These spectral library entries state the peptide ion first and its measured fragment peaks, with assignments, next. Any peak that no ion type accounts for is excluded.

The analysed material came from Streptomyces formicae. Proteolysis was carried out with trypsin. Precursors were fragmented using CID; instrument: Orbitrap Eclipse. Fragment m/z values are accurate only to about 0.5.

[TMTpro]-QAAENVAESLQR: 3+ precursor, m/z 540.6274
175.06 5 y1
303.16 11 y2
401.68 4 y7++
409.65 23 b5++
416.23 10 y3
458.69 14 y8++
494.75 46 b7++
503.31 22 y4
523.34 5 y9++
575.26 8 b3
576.27 2 b3 13C
602.85 14 b9++
632.36 30 y5
633.34 6 y5 13C
650.34 25 b10-H2O++
659.44 11 b10++
685.36 7 y6-H2O
703.38 100 y6
723.44 5 b11++
802.43 4 y7
818.42 18 b5
819.39 4 b5 13C
917.48 5 b6
Confidence: very strong, 99%

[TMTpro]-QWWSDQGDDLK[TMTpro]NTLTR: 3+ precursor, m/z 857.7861
433.15 31 b1
575.30 65 y7++
619.24 23 b2
632.79 74 y8++
783.35 88 y11++
805.56 63 b3
840.35 48 y12++
977.48 39 y14++
984.40 18 b11++
1007.47 100 b5
1070.08 33 y15++
1149.65 24 y7
1199.54 38 b15++
1307.59 50 b8
1308.54 48 b8 13C
1422.63 27 b9
Confidence: very strong, 99%

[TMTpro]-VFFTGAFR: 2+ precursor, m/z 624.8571
404.29 66 b1
551.35 28 y5 or b2
615.83 90 p-H2O++
698.35 34 y6
799.56 13 b4
845.49 100 y7
846.46 14 y7 13C
856.42 30 b5
927.58 78 b6
1074.69 69 b7
Confidence: very strong, 98%

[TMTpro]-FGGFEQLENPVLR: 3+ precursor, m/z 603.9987
288.16 9 y2
452.29 6 b1
484.31 32 y4
484.74 18 y8++
485.70 51 b6++
542.25 100 b7++
566.33 25 b3
598.34 45 y5
663.80 16 b9++
713.41 28 b4
727.35 81 y6
728.32 21 y6 13C
761.87 16 b11++
818.39 20 b12++
840.63 11 y7
842.48 14 b5
968.61 9 y8
970.54 34 b6
971.54 14 b6 13C
Confidence: very strong, 99%